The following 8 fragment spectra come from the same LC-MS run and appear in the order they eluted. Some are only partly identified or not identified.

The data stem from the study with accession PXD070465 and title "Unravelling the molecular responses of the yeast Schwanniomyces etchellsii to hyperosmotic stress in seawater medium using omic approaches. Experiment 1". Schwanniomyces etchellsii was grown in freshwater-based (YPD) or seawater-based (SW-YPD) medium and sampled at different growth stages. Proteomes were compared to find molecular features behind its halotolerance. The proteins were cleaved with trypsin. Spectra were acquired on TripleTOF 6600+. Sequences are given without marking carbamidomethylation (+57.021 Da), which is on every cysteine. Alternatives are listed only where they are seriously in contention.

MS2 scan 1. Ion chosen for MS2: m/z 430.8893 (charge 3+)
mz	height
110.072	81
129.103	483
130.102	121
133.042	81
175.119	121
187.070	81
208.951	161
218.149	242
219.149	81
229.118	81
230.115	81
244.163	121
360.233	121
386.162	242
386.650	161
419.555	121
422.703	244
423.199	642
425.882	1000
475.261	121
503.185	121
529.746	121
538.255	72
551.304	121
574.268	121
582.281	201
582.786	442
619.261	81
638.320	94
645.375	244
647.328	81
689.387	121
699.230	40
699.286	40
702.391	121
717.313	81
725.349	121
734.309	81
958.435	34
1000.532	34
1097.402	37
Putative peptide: KADEASDKVEAK - very likely
Elemental formula: C53H91N15O22
Explained intensity: 24%
Assigned peaks: y2 = 218.149, y6 = 689.387, b7 = 717.313, b8^2+ = 423.199, y1-18 = 129.103, b7-18 = 699.286

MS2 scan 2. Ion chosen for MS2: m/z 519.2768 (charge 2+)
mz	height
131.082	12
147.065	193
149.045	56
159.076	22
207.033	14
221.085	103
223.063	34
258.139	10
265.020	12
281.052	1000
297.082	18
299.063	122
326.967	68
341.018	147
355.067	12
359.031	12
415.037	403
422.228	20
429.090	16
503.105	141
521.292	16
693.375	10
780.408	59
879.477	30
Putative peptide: SAVSTAVSTSK - very likely
Elemental formula: C42H76N12O18
Explained intensity: 7%
Assigned peaks: y4 = 422.228, y5 = 521.292, y7 = 693.375, y8 = 780.408, y9 = 879.477, b2 = 159.076, a2 = 131.082

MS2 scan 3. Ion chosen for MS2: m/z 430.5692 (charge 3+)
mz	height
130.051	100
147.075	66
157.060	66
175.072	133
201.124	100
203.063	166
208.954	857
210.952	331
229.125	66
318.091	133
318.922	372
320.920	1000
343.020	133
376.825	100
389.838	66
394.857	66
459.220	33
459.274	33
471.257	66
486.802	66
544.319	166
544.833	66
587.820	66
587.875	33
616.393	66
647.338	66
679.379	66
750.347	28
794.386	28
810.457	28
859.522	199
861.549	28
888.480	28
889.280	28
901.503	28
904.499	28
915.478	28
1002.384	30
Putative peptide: DSDISGVDILKK - very likely
Elemental formula: C55H96N14O21
Explained intensity: 19%
Assigned peaks: y5 = 616.393, y8 = 859.522, y9^2+ = 486.802, y10^2+ = 544.319, b2 = 203.063, b3 = 318.091, a2 = 175.072

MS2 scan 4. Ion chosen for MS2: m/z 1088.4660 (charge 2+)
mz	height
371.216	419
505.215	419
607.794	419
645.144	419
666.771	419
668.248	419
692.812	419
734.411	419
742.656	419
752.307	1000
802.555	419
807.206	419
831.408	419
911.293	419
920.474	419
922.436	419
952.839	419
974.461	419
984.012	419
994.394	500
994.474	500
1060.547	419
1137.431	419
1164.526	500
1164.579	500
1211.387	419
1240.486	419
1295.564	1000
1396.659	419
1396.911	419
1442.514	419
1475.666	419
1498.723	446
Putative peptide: FSDSDDITMEDADGTTNTLK - toss-up
Assigned peaks: y9 = 920.474, y11 = 1164.526, y12 = 1295.564, b13 = 1442.514, y8-18 = 831.408

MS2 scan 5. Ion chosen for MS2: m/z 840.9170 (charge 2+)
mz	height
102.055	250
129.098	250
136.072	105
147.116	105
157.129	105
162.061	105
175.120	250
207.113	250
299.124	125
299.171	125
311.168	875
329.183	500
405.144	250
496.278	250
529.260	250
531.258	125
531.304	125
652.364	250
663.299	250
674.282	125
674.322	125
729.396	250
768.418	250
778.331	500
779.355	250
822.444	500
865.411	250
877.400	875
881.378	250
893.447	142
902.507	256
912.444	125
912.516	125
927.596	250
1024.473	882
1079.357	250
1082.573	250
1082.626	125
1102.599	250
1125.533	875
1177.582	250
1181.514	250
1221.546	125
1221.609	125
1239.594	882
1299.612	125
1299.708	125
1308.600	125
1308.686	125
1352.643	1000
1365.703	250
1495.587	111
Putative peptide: ISQLNTFVDEDMLR - very likely
Elemental formula: C72H117N19O25S
Explained intensity: 41%
Assigned peaks: y1 = 175.120, y6 = 778.331, y7 = 877.400, y8 = 1024.473, y9 = 1125.533, y11 = 1352.643, b3 = 329.183, y10-18 = 1221.546, b3-18 = 311.168, immonium E = 102.055

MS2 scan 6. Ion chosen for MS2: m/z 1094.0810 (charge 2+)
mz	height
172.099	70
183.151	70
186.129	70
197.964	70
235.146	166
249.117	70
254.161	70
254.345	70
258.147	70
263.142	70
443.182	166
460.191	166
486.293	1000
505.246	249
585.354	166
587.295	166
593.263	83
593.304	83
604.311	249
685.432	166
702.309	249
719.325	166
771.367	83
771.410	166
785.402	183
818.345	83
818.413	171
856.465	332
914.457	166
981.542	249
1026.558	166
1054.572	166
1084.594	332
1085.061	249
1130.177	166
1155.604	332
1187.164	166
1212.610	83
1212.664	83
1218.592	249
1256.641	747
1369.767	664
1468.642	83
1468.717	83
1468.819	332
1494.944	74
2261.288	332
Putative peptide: VYGANVDVLTADIGDVVPIEK - near certain
Elemental formula: C98H159N23O33
Explained intensity: 55%
Assigned peaks: y4 = 486.293, y5 = 585.354, y8 = 856.465, y10 = 1084.594, y11 = 1155.604, y13 = 1369.767, y14 = 1468.819, b2 = 263.142, b5 = 505.246, b6 = 604.311, b7 = 719.325, b8 = 818.413, b12 = 1218.592, y2-18 = 258.147, b7-17 = 702.309, b9-17 = 914.457, a2 = 235.146, p-18^2+ = 1085.061

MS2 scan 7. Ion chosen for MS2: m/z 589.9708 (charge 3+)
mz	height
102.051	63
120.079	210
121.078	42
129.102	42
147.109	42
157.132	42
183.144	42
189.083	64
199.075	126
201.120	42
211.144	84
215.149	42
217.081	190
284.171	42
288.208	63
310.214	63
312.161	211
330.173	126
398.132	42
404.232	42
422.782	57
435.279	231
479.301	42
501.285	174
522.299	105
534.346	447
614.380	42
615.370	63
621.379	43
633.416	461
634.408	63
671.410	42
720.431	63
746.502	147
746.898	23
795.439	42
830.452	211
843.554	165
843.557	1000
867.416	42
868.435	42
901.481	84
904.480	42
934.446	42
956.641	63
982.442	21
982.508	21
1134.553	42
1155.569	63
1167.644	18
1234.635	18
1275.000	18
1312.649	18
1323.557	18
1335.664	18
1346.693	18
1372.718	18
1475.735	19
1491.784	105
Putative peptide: (ac)-SFSDFKLASELPAWK - very likely
Elemental formula: C84H122N18O24
Explained intensity: 16%
Assigned peaks: y3 = 404.232, y4 = 501.285, y7 = 830.452, y8 = 901.481, y13 = 1491.784, b7 = 867.416, y1-18 = 129.102, immonium F = 120.079

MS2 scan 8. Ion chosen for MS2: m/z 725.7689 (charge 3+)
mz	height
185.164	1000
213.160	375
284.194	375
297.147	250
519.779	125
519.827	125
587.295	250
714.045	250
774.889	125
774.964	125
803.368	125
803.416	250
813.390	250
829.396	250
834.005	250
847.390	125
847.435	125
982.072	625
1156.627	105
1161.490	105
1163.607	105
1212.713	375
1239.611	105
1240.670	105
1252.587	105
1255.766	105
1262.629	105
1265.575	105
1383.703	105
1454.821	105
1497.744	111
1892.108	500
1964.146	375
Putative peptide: VIAPQVLELLNPERFPVLK - very likely
Elemental formula: C103H171N25O26
Explained intensity: 48%
Assigned peaks: y10 = 1212.713, y12 = 1454.821, y14^2+ = 834.005, y16 = 1892.108, y17^2+ = 982.072, b2 = 213.160, b3 = 284.194, a2 = 185.164